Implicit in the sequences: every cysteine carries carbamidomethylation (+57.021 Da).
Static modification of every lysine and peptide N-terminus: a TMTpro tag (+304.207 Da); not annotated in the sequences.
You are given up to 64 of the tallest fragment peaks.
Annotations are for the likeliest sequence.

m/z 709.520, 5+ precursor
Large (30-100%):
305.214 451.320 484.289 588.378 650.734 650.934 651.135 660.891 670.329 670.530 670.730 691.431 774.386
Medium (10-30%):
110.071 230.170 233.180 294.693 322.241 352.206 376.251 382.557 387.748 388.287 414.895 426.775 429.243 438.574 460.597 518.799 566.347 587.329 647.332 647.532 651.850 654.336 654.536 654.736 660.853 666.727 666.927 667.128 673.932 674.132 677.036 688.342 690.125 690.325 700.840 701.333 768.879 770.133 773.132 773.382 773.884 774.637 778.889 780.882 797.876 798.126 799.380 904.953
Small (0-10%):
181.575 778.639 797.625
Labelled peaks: 451.320: y1; 588.378: y2; 294.693: y2^2+; 352.206: y3^2+; 460.597: y6^3+; 426.775: b2^2+; 484.289: b3^2+; 518.799: b4-H3PO4^2+; 587.329: b5-H3PO4^2+; 110.071: Imm-H; 305.214: cleaved tag
Peptide matches:
1. KDDS(ph)HS(ph)AEDS(ph)EDEKDDHK (85%)
Modified residues: phosphorylation on S4, phosphorylation on S6 and phosphorylation on S10
Elemental formula: C113[13C]28H226N29[15N]8O61P3
Calculated monoisotopic mass: 3542.5635 Da
Matched intensity: 19%
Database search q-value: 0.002
Protein: Nuclear ubiquitous casein and cyclin-dependent kinase substrate 1 (Nucks1, Q80XU3)
Location: 70-87
Neutral mass: 3542.564 Da
Order not shown by the fragments: K1-D2, S4-D12, E13-D15

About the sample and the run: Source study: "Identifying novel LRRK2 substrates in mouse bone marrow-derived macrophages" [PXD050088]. Sample source (organism): Mus musculus. Sample conditions: material: bone marrow-derived macrophages. Digest: trypsin. Run on Orbitrap Eclipse, fragmented with HCD.